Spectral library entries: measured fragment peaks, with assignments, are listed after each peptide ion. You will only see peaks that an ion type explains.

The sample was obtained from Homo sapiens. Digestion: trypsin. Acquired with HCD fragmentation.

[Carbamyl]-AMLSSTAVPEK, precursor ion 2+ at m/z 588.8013
> 102.06  49 (Imm-E)
> 104.05  100 (Imm-M)
> 115.05  9 (b1)
> 129.10  31 (y1-H2O)
> 147.11  43 (y1)
> 246.09  74 (b2)
> 268.17  45 (internal-AVP)
> 276.15  10 (y2)
> 314.17  8 (y6-NH3^2)
> 332.16  10 (internal-MLS)
> 359.17  36 (b3)
> 373.21  100 (y3)
> 446.21  9 (b4)
> 472.28  10 (y4)
> 644.36  11 (y6)
> 687.31  15 (b7-H2O)
> 731.39  16 (y7)
> 818.42  71 (y8)
> 931.51  29 (y9)
P(correct): 0.99

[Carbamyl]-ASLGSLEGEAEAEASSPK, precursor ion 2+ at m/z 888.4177
> 115.05  8 (b1)
> 173.13  17 (internal-SL-CO)
> 183.11  8 (internal-SL-H2O)
> 184.07  7 (b2-H2O)
> 201.12  23 (internal-SL)
> 202.08  37 (b2)
> 240.13  10 (internal-SLG-H2O)
> 244.17  27 (y2)
> 258.14  15 (internal-SLG)
> 287.17  16 (a3)
> 297.16  39 (b3-H2O)
> 315.17  48 (b3)
> 331.20  30 (y3)
> 345.18  5 (internal-SLGS)
> 372.19  54 (b4)
> 387.19  8 (internal-GSLE)
> 418.23  12 (y4)
> 431.22  7 (a5)
> 441.21  59 (b5-H2O)
> 459.22  26 (b5)
> 489.27  21 (y5)
> 554.29  29 (b6-H2O)
> 572.30  6 (b6)
> 618.31  12 (y6)
> 689.35  20 (y7)
> 701.34  7 (b7)
> 818.39  22 (y8)
> 822.39  6 (y17-H2O^2)
> 831.40  5 (y17^2)
> 831.89  6 (y17^2 isotope)
> 1018.47  15 (y10)
> 1057.48  5 (y11-H2O)
> 1075.49  100 (y11)
> 1186.52  10 (y12-H2O)
> 1204.53  83 (y12)
> 1317.62  25 (y13)
> 1404.65  21 (y14)
> 1461.67  40 (y15)
P(correct): 0.99

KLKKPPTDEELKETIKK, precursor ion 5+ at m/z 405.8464
> 147.11  100 (y1)
> 225.16  22 (b2-NH3)
> 242.19  85 (b2)
> 257.20  88 (y2-H2O)
> 275.21  98 (y2)
> 287.19  29 (y7^3)
> 296.16  25 (internal-PPT)
> 314.13  35 (internal-PTD)
> 354.25  25 (internal-KKP)
> 370.29  31 (b3)
> 373.74  27 (y6^2)
> 411.19  98 (internal-PPTD)
> 430.29  23 (y7^2)
> 446.27  24 (b8-NH3^2)
> 472.28  37 (internal-LKET)
> 477.60  34 (y12^3)
> 485.80  21 (y8-H2O^2)
> 489.34  35 (y4)
> 540.23  33 (internal-PPTDE)
> 572.22  28 (internal-PTDEE)
> 575.31  22 (b10-NH3^2)
> 600.38  43 (y5-H2O)
> 618.39  84 (y5)
> 667.37  43 (y11^2)
> 669.27  38 (internal-PPTDEE)
> 746.49  38 (y6)
> 764.42  22 (y13^2)
> 764.92  32 (y13^2 isotope)
P(correct): 0.99